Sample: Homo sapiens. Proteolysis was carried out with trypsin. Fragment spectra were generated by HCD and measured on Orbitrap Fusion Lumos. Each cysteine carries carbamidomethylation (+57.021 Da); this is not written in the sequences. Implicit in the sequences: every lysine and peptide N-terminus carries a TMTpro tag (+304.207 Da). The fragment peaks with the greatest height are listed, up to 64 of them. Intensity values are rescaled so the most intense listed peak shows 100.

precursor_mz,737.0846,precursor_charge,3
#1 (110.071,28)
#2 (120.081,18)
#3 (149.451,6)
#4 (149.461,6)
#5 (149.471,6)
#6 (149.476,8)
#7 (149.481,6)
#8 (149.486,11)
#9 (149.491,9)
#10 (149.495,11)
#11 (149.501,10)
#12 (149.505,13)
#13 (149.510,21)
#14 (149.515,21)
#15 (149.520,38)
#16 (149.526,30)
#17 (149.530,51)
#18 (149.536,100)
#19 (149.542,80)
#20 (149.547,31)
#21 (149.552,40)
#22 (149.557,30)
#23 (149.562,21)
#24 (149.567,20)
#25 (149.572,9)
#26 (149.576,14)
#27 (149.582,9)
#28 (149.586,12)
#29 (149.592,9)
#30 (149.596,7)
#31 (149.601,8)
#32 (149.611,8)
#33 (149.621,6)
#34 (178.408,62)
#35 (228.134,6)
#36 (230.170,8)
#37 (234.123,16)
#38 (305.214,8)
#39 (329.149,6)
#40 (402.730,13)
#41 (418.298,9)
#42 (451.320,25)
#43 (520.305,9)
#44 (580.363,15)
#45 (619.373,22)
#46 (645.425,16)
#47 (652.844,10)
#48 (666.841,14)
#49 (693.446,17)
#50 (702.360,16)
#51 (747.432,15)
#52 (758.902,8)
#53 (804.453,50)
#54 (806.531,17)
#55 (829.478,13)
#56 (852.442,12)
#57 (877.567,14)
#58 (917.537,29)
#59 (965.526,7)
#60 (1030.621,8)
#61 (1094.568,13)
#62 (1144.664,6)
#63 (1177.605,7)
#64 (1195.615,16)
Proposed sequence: IESW[+31.9898]LETHALLEK
Probability: 0.85
Next best: none
PTMs: dioxidation on W4; Formula: C88[13C]14H163N19[15N]4O30; Share of listed intensity explained: 19%; Bonds covered: 10 of 12; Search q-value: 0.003; Taxon: Homo sapiens; Precursor neutral mass: 2208.232 Da; Order not fixed by the main ion series: E2-W4
Peak labels:
451.320 y1
580.363 y2
693.446 y3
806.531 y4
877.567 y5
418.298 b1
852.442 b4
965.526 b5
1094.568 b6
1195.615 b7
666.841 b8^2
702.360 b9^2
758.902 b10^2
1177.605 b7-H2O
110.071 imm H
305.214 intact tag